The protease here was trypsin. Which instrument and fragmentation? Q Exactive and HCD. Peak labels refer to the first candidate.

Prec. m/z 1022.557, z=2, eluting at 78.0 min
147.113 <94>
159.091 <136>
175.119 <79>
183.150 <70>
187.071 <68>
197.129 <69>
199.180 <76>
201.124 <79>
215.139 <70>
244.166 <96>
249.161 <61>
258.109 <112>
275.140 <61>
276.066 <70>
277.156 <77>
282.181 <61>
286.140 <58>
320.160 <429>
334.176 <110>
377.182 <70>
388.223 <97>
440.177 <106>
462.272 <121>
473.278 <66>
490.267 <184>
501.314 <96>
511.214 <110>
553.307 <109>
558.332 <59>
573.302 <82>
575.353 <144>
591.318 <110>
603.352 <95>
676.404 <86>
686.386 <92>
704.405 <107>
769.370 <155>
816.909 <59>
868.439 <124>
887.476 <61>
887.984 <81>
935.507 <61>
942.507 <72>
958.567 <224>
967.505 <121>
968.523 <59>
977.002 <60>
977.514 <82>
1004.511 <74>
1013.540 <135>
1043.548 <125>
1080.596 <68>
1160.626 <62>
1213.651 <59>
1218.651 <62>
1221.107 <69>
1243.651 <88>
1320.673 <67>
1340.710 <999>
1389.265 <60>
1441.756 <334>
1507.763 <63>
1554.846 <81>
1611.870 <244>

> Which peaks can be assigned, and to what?
y1 +K 147.113
y5 553.307
y7 +TD 769.370
y8 +V 868.439
y9 +V 967.505
y10 +L 1080.596
y11 +Y 1243.651
y12 +P 1340.710
y13 +T 1441.756
y14 +L 1554.846
y15 +G 1611.870
b3 +GVY 320.160
b5 +LG 490.267
b6 +L 603.352
b7 +T 704.405
y2-17 201.124
y17-18^2 935.507
b7-18 686.386
a5 462.272
a6 575.353
a7 676.404
prec-18^2 1013.540
internal DA 187.071
internal LT-18 197.129
internal LT 215.139
internal YL-28 249.161
internal YL 277.156
internal YLG 334.176
internal PYLV 473.278

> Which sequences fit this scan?
GVYLGLTPYLVVTDATYAK
How sure: confident, 99%

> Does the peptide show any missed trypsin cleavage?
Zero.

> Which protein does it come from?
Cytochrome P450 (PSYICH_LOCUS15436, A0A9P0DF42), residues 80 to 98.

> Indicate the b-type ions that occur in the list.
b3, b5, b6 and b7.

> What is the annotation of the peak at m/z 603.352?
The m/z 603.352 peak is b6, meaning the first 6 residues (GVYLGL), charge 1+.